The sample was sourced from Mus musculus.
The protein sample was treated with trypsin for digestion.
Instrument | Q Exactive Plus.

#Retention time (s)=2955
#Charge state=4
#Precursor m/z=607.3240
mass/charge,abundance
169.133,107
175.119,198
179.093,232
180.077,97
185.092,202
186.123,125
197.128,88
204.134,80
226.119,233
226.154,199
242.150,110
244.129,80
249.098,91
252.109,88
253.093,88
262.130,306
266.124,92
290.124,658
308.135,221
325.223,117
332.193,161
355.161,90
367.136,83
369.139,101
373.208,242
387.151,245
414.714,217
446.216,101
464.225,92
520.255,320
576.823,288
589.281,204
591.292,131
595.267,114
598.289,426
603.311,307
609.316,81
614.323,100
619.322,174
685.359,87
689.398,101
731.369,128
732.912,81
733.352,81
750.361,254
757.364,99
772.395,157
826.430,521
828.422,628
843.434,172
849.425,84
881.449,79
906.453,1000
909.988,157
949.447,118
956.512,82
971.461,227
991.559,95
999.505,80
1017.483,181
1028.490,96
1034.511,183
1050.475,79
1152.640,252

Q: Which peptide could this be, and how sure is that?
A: KDHNIPQESPKPVKPQGELER (firm, 99%)

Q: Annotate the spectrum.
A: y1 (175.119), b2-H2O (226.119), b2 (244.129), KPV internal (325.223), PQE internal (355.161), DHN internal (367.136), y7++ (414.714), y10++ (576.823), b5-NH3 (591.292), y5 (603.311), y12++ (689.398), y6 (731.369), y13++ (732.912), y7 (828.422), y16++ (909.988), y8 (956.512), y10 (1152.640)

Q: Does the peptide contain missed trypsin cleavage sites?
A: Total missed: 1 (after K1).

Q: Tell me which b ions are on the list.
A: b2.

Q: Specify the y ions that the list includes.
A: y1, y5, y6, y7, y8, y10, y12, y13 and y16.